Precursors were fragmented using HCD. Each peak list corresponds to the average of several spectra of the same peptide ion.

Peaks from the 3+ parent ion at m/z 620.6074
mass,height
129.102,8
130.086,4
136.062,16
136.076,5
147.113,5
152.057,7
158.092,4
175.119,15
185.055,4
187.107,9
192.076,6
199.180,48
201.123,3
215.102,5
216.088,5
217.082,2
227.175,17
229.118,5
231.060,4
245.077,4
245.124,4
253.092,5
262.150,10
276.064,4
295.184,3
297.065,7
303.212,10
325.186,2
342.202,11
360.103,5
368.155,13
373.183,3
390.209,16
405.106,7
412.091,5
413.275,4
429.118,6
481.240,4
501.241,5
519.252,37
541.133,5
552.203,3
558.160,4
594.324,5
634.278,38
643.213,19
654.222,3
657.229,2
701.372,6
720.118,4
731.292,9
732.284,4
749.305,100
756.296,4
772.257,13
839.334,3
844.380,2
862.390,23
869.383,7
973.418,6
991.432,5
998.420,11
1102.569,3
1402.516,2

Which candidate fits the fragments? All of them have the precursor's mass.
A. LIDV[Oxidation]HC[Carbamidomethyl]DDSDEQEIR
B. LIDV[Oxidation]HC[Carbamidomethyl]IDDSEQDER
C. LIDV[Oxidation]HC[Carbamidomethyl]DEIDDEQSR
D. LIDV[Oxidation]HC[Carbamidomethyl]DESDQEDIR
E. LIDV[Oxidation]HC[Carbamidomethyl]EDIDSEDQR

C fits best.

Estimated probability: 99%
Annotation:
ion	m/z
y1-NH3	158.092
y1	175.119
a2	199.180
ID-CO internal	201.123
DE-CO internal	217.082
b2	227.175
ID internal	229.118
DD internal	231.060
DE internal	245.077
y2-NH3	245.124
y2	262.150
C[Carbamidomethyl]D internal	276.064
b3	342.202
DDE internal	360.103
DV[Oxidation]H internal	368.155
y3-NH3	373.183
y3	390.209
C[Carbamidomethyl]DE internal	405.106
IDV[Oxidation]H internal	481.240
y4-H2O	501.241
y4	519.252
b5	594.324
y5	634.278
y6-H2O	731.292
y6-NH3	732.284
y6	749.305
y7-H2O	844.380
y7	862.390
b7	869.383
y8-H2O	973.418
y8	991.432
b8	998.420